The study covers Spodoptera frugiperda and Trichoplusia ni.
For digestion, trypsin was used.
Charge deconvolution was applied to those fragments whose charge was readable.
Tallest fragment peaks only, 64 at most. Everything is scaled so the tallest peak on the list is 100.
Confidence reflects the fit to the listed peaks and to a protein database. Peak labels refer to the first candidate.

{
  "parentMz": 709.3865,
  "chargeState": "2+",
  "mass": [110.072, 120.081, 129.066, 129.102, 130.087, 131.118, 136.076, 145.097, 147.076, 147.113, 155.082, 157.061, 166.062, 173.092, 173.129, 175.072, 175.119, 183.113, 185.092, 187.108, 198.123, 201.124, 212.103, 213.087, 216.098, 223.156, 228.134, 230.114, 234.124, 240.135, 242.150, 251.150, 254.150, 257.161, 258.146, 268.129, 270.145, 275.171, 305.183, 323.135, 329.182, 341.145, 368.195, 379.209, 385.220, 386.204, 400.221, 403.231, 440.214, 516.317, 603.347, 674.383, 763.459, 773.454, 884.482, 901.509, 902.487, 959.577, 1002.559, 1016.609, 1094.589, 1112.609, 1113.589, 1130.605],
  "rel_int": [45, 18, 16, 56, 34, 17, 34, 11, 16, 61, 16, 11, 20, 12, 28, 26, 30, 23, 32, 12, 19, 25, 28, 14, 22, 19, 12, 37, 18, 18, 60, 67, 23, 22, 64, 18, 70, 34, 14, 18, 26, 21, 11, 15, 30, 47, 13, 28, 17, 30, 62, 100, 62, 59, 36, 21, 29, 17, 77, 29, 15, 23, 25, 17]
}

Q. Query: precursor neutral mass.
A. 1416.758 Da, calculated as (m/z − 1.00728) × 2.

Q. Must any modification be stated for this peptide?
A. Modifications to report: none.

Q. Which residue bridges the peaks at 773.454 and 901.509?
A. The two peaks differ by 128.055; this matches glutamine (Q), residue mass 128.059.

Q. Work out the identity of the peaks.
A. 147.113 = y1 +K, 275.171 = y2 +Q, 403.231 = y3 +Q, 516.317 = y4 +L, 603.347 = y5 +S, 674.383 = y6 +A, 773.454 = y7 +V, 901.509 = y8 +Q, 1002.559 = y9 +T, 175.072 = b2 +SS, 129.102 = y1-H2O, 130.087 = y1-NH3, 257.161 = y2-H2O, 258.146 = y2-NH3, 385.220 = y3-H2O, 386.204 = y3-NH3, 329.182 = y6-NH3 2+, 884.482 = y8-NH3, 1112.609 = y10-H2O, 1113.589 = y10-NH3, 157.061 = b2-H2O, 270.145 = b3-H2O, 147.076 = a2, 173.129 = internal SI-CO, 183.113 = internal SI-H2O, 201.124 = internal SI, 212.103 = internal QT-H2O, 228.134 = internal QV, 230.114 = internal QT, 242.150 = internal IQ, 400.221 = internal TQVA

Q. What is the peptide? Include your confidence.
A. SSIQTQVASLQQK [99%]

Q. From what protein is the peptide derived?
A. Dynein heavy chain, cytoplasmic (LOC118274050, A0A9R0EEP0, Spodoptera frugiperda), residues 1223 to 1235; number of other genes with the same peptide: 2.

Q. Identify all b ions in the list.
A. b2.

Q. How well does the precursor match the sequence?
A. Theory gives m/z 709.3859; the error is then +0.8 ppm.

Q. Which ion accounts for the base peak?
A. The ion at m/z 674.383 is y6, corresponding to the last 6 residues (ASLQQK), charge 1+.